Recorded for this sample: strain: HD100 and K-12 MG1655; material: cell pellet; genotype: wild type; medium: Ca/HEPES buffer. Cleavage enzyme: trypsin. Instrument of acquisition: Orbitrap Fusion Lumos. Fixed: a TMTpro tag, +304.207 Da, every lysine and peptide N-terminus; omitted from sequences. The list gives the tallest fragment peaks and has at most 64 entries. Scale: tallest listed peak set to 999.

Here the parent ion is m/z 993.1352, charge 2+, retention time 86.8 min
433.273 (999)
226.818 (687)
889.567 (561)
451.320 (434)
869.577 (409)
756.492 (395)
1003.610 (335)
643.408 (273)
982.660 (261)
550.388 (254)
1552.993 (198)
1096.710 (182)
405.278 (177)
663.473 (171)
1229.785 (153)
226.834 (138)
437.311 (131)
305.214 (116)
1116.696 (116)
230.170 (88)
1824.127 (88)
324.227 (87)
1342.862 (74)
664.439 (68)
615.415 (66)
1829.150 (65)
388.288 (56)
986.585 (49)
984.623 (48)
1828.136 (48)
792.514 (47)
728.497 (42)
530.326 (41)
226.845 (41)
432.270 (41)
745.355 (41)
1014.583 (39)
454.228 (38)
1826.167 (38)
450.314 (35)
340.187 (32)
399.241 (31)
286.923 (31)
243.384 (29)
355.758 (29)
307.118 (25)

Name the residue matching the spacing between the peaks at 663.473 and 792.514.
Delta = 129.041; match: glutamate (E) (residue mass 129.043).

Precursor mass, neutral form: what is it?
1984.256 Da, where the mass equals 2 times (m/z − 1.00728).

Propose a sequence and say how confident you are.
QPLILINPEIVK
Certainty: very high, 99%

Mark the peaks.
{"305.214": "tag ion", "324.227": "int(PLI)", "340.187": "int(PEI)", "405.278": "a1", "433.273": "b1", "437.311": "int(PLIL)", "451.320": "y1", "454.228": "int(INPE)", "530.326": "b2", "550.388": "y2", "615.415": "a3", "643.408": "b3", "663.473": "y3", "664.439": "int(PLILIN)", "728.497": "a4", "756.492": "b4", "792.514": "y4", "869.577": "b5", "889.567": "y5", "982.660": "b6", "984.623": "parent-NH3++", "986.585": "y6-NH3", "1003.610": "y6", "1096.710": "b7", "1116.696": "y7", "1229.785": "y8", "1342.862": "y9", "1552.993": "y11"}

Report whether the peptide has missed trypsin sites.
It has none.

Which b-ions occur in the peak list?
b1, b2, b3, b4, b5, b6 and b7.